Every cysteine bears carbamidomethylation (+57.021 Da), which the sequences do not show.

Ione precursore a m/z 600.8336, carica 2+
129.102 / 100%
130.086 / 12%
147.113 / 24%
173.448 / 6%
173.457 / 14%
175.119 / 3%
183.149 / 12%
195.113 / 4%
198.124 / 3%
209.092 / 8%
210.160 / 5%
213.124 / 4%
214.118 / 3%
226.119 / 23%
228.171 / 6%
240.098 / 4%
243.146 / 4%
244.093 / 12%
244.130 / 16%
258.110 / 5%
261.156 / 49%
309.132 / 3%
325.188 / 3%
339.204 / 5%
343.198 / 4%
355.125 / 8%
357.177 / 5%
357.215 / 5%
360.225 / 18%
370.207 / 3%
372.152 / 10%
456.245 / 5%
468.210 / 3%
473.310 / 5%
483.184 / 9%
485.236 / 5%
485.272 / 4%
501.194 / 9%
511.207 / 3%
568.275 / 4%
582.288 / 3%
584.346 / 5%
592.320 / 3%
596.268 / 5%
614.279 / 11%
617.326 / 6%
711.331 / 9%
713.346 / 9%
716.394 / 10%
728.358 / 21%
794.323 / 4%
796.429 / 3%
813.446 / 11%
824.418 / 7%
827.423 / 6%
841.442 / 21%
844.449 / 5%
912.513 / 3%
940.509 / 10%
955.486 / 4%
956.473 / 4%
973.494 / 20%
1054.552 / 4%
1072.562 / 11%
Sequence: KVEQDQIVNK
How sure: 0.99
Modified residues: none
Formula: C51H89N15O18
Monoisotopic mass: 1199.6510 Da
Precursor mass error: +1.4 ppm
Intensity explained: 76%
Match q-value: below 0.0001
Taxon: Fusobacterium nucleatum
Precursor neutral mass: 1199.653 Da
Order taken from the database: D5-Q6
Ions assigned:
ion	m/z
y1	147.113
y2	261.156
y3	360.225
y4	473.310
y6	716.394
y7	844.449
y8	973.494
y9	1072.562
b2	228.171
b3	357.215
b4	485.272
b6	728.358
b7	841.442
b8	940.509
b9	1054.552
y1-H2O	129.102
y1-NH3	130.086
y2-H2O	243.146
y2-NH3	244.130
y3-NH3	343.198
y5-NH3	584.346
y7-NH3	827.423
y8-H2O	955.486
y8-NH3	956.473
b2-H2O	210.160
b3-H2O	339.204
b5-H2O	582.288
b6-NH3	711.331
b7-NH3	824.418
a7	813.446
a8	912.513
precursor-NH3^2+	592.320
VN internal	214.118
EQ-H2O internal	240.098
QD internal	244.093
EQ internal	258.110
VEQ internal	357.177
QDQ internal	372.152
DQIV internal	456.245
QDQI internal	485.236
EQDQ internal	501.194

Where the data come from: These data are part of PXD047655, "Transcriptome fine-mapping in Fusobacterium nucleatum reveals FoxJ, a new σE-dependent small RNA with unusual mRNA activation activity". Sample organism: Fusobacterium nucleatum subsp. nucleatum ATCC 23726. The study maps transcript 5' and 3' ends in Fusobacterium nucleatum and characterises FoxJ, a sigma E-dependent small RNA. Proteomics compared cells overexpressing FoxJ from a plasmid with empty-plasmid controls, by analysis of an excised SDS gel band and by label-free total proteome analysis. Proteolytic enzyme: trypsin. The peptide ions were fragmented by HCD; the mass spectrometer was Orbitrap Fusion.